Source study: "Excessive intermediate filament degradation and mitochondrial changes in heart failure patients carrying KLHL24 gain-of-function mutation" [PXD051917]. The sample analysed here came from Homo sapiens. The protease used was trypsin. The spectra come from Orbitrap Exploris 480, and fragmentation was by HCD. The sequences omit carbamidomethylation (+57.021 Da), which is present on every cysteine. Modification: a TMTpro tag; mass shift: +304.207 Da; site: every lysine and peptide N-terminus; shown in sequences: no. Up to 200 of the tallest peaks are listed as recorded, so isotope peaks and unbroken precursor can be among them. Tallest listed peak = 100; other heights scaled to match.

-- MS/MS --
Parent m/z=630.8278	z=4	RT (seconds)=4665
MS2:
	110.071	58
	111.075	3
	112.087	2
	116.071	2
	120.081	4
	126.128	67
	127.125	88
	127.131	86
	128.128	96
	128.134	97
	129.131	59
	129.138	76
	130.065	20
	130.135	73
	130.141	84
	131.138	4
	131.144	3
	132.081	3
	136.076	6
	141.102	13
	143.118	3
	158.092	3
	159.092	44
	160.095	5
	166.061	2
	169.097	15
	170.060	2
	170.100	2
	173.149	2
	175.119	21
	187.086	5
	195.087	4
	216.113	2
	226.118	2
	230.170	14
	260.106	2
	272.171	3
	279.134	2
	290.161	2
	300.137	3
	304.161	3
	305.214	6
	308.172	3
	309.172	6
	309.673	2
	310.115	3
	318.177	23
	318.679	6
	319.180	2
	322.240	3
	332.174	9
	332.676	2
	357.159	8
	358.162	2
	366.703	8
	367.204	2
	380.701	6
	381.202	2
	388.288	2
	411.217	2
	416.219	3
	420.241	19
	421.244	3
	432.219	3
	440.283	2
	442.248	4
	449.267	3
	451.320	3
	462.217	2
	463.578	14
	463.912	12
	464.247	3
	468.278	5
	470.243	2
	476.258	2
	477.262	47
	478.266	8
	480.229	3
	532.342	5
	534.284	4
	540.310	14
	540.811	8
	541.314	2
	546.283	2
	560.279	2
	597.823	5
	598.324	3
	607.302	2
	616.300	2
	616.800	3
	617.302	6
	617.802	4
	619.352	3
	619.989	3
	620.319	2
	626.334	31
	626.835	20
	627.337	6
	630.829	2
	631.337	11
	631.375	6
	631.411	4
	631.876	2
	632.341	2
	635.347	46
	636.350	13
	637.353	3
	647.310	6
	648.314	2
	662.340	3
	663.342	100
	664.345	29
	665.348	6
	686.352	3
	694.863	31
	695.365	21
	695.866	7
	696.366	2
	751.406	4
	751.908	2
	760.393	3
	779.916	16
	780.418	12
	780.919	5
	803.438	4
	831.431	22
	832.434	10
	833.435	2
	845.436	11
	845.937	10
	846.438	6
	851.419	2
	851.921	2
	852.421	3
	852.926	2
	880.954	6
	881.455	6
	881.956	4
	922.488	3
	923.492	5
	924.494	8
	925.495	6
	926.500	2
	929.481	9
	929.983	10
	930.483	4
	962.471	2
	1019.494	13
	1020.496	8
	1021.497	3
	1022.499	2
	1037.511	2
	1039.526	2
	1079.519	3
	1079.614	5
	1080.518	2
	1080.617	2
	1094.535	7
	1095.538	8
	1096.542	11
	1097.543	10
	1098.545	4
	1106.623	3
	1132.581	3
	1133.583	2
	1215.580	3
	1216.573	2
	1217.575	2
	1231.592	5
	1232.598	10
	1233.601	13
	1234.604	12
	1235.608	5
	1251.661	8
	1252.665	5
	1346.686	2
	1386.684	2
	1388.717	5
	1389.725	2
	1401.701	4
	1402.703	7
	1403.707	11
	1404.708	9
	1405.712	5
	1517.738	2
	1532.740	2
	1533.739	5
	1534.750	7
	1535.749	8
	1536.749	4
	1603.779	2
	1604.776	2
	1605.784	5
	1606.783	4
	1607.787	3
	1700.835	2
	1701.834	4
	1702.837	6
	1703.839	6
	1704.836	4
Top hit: DGWPAMGIHGDKSQQER
Est. probability: 99%
Modifications: only the fixed ones | Formula: C96[13C]14H172N28[15N]4O33S | Mass error: -0.6 ppm | Intensity explained: 77% | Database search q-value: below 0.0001 | Protein's organism: Homo sapiens | Stretches of unproven order: none
Assigned peaks: b3 = 663.34; reporter ion = 128.13; reporter ion = 128.13; reporter ion = 127.13; reporter ion = 127.13; reporter ion = 130.14; reporter ion = 129.14; reporter ion = 130.14; reporter ion = 126.13; reporter ion = 129.13; imm. H = 110.07; b2 = 477.26; a3 = 635.35; imm. W = 159.09; y9²⁺ = 694.86; y8²⁺ = 626.33; b3+i = 664.35; b5 = 831.43; y9²⁺+i = 695.37; y1 = 175.12; y8²⁺+i = 626.84; b1 = 420.24; y11²⁺ = 779.92; int. PA = 169.10; y6²⁺ = 540.31; y9³⁺ = 463.58; a3+i = 636.35; int. PA-CO = 141.10; b7 = 1019.49; y9³⁺+i = 463.91; y11²⁺+i = 780.42; y12²⁺ = 845.44; y12²⁺+i = 845.94; y14²⁺+i = 929.98; b5+i = 832.43; y14²⁺ = 929.48; y6²⁺+i = 540.81; int. PAMG = 357.16; b2+i = 478.27; b7+i = 1020.50; y8 = 1251.66; y9²⁺+2i = 695.87; y5 = 647.31; y13²⁺+i = 881.46; y8²⁺+2i = 627.34; tag ion = 305.21; b3+2i = 665.35; y12²⁺+2i = 846.44; y13²⁺ = 880.95; y7²⁺ = 597.82; y11²⁺+2i = 780.92; y6 = 1079.61; y8+i = 1252.67; y9 = 1388.72; imm. W+i = 160.10; int. HG = 195.09; a5 = 803.44; y10²⁺ = 751.41; y14²⁺+2i = 930.48; y13²⁺+2i = 881.96; reporter ion = 131.14; y9³⁺+2i = 464.25; a2 = 449.27; b1+i = 421.24; y3 = 432.22; y1-NH3 = 158.09; int. PAM = 300.14; b4 = 760.39; y9-NH3²⁺ = 686.35; reporter ion = 131.14; int. HGD = 310.12; b7+2i = 1021.50; y2 = 304.16; int. GIH = 308.17; b8 = 1132.58; y14³⁺ = 619.99; y7²⁺+i = 598.32; a3+2i = 637.35; imm. H+i = 111.08; y10²⁺+i = 751.91; b7+3i = 1022.50; b6 = 962.47; y5+i = 648.31; int. PAMGI = 470.24; y9+i = 1389.73; p⁴⁺ = 630.83; b5+2i = 833.44; y4 = 560.28; int. PAMGIH = 607.30; int. AMG = 260.11; y6+i = 1080.62; int. PA+i = 170.10; int. PAMG+i = 358.16; y9²⁺+3i = 696.37; y6²⁺+2i = 541.31; imm. R-NH3 = 112.09; y14³⁺+i = 620.32; b8+i = 1133.58